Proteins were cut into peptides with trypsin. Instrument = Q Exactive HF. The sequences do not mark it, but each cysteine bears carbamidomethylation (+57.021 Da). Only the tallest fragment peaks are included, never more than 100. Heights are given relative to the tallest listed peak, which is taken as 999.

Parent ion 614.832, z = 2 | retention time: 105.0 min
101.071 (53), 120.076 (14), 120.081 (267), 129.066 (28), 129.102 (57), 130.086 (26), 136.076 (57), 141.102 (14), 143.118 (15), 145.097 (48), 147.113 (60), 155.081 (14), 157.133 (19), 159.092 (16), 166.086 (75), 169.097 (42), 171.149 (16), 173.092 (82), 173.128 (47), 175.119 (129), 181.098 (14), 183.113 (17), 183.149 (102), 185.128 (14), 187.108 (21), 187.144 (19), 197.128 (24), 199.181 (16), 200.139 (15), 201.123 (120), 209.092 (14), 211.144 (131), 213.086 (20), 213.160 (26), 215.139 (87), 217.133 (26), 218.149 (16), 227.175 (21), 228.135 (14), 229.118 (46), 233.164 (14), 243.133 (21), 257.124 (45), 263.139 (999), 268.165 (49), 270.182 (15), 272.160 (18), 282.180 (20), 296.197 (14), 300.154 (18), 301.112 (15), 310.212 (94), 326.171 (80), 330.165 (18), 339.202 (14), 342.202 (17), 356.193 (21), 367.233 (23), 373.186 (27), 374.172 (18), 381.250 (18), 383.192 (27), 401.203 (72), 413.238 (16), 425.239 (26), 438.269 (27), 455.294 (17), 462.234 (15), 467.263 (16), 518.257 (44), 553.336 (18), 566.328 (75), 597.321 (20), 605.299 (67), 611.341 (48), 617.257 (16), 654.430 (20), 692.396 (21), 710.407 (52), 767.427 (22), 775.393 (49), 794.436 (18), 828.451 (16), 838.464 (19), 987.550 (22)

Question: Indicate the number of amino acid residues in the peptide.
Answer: It has 12 residues.

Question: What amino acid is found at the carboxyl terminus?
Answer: That is phenylalanine (F).

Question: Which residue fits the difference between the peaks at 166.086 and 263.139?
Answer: Between the peaks lies a gap of 97.053, matching proline (P), for which the residue mass is 97.053.

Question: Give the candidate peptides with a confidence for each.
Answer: ATIDPLVGAQPF, probability 99%

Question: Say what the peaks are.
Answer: y1 = 166.086; y2 = 263.139; y4 = 462.234; b2 = 173.092; b4 = 401.203; b6 = 611.341; b7 = 710.407; b8 = 767.427; b9 = 838.464; y3-H2O = 373.186; y3-NH3 = 374.172; b2-H2O = 155.081; b3-H2O = 268.165; b4-H2O = 383.192; b7-H2O = 692.396; a2 = 145.097; internal-GA = 129.066; internal-PL-CO = 183.149; internal-TI-CO = 187.144; internal-TI-H2O = 197.128; internal-ID-CO = 201.123; internal-PL = 211.144; internal-DP = 213.086; internal-LV = 213.160; internal-TI = 215.139; internal-VGA = 228.135; internal-ID = 229.118; internal-GAQ = 257.124; internal-LVG = 270.182; internal-PLV = 310.212; internal-IDP = 326.171; internal-TID = 330.165; internal-VGAQ = 356.193; internal-PLVG = 367.233; internal-DPLV = 425.239; internal-PLVGA = 438.269; internal-PLVGAQ = 566.328; imm. Q = 101.071; imm. F = 120.081

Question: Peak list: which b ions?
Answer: b2, b4, b6, b7, b8 and b9.